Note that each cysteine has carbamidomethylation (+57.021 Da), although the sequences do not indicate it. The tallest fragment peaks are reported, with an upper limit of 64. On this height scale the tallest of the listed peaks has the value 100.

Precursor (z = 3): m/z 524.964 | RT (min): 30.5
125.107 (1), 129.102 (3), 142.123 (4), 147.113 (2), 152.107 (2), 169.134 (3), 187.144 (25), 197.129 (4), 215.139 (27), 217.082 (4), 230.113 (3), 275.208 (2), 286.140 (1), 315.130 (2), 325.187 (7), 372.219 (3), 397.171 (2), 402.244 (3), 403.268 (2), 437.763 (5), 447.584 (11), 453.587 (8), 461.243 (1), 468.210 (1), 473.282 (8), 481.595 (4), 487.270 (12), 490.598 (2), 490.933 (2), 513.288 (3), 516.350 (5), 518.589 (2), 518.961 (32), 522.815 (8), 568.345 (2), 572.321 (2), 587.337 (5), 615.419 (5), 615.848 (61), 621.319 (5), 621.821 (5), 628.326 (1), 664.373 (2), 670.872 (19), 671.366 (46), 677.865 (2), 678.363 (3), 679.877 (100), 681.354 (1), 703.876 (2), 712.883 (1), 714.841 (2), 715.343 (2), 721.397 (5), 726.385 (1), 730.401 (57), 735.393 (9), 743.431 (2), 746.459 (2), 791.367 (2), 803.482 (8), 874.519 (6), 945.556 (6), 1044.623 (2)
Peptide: LTQGEVAAGMVLQKK
Certainty: 0.99
Theoretical neutral mass: 1571.8705 Da
Matched intensity: 85%
Backbone bonds with an ion: 14 of 14
Assignments: y13++ 679.877 | y12++ 615.848 | y14++ 730.401 | y13-NH3++ 671.366 | p-H2O+++ 518.961 | b2 215.139 | a2 187.144 | y13-H2O++ 670.872 | y14+++ 487.270 | y13+++ 453.587 | y9++ 473.282 | y10++ 522.815 | y7 803.482 | b3-H2O 325.187 | y8 874.519 | y9 945.556 | y8++ 437.763 | y4 516.350 | y11++ 587.337 | y14-H2O++ 721.397 | y5 615.419 | b2-H2O 197.129 | y1-H2O 129.102 | internal TQ 230.113 | y7++ 402.244 | internal QGE 315.130 | y1 147.113 | y6 746.459 | y10 1044.623 | y2 275.208 | y3 403.268 | b7-H2O 681.354 | b6 628.326 | internal GEV 286.140

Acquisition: Conditions of this sample: run type: standard. Fragment ions were generated by HCD. No biological sample was used; the peptides were synthesised.